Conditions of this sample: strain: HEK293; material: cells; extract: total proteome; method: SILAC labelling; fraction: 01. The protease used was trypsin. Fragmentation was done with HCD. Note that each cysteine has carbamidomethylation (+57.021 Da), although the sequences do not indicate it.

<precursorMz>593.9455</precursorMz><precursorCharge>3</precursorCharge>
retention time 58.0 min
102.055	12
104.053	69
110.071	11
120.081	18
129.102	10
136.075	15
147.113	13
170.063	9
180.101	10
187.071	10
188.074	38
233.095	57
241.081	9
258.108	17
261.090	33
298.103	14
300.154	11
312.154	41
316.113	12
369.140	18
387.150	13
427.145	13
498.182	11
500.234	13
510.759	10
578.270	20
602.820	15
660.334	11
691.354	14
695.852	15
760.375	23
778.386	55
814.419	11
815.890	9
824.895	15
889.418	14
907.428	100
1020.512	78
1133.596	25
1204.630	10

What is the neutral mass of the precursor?
That works out to 1778.815 Da: (m/z − 1.00728) × 3.

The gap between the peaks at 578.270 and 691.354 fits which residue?
gap=113.084; residue=leucine or isoleucine (L/I); residue mass=113.084

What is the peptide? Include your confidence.
MEEADALIESLCRDK
P(correct): 0.99

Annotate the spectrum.
y1 147.113, y4 578.270, y5 691.354, y6 778.386, y7 907.428, y8 1020.512, y8^2 510.759, y9 1133.596, y10 1204.630, y10^2 602.820, y11^2 660.334, y12^2 695.852, y13^2 760.375, y14^2 824.895, b2 261.090, y1-H2O 129.102, y7-H2O 889.418, y14-H2O^2 815.890, a2 233.095, int(AD) 187.071, int(ADA) 258.108, int(EAD-H2O) 298.103, int(DAL) 300.154, int(EAD) 316.113, int(EADA) 387.150, immonium E 102.055, immonium M 104.053

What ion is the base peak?
Assignment for m/z 907.428: y7, i.e. the last 7 residues (ESLCRDK), charge 1+.

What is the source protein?
26S proteasome non-ATPase regulatory subunit 1 (PSMD1, Q99460), residues 560 to 574.

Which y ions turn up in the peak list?
y1, y4, y5, y6, y7, y8, y9, y10, y11, y12, y13 and y14.